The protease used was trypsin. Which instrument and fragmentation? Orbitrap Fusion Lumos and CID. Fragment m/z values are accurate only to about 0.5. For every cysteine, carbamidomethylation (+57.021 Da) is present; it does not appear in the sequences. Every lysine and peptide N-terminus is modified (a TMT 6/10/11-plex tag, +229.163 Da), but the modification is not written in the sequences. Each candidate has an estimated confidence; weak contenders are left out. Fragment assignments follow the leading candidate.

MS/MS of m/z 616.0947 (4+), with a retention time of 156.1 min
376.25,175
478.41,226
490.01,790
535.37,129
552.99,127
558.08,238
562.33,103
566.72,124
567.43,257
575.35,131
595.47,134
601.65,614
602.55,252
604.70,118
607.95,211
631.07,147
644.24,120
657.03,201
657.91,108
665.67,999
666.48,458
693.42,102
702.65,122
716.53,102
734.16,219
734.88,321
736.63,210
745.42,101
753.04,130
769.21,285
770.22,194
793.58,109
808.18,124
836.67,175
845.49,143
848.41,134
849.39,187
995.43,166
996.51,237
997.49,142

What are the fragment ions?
{"376.25": "y_1", "490.01": "y_10³⁺", "562.33": "y_2", "566.72": "b_7²⁺", "601.65": "y_8²⁺", "631.07": "b_8²⁺", "644.24": "b_3", "665.67": "y_9²⁺", "734.16": "y_10²⁺", "745.42": "y_4-NH3", "848.41": "b_5", "995.43": "b_6"}

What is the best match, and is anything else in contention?
EVWFGFHQSVRPSLWK
How sure: 0.99

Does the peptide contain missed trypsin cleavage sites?
The peptide contains none.

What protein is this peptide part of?
Protein argonaute-2 (AGO2, Q9UKV8), residues 197 to 212.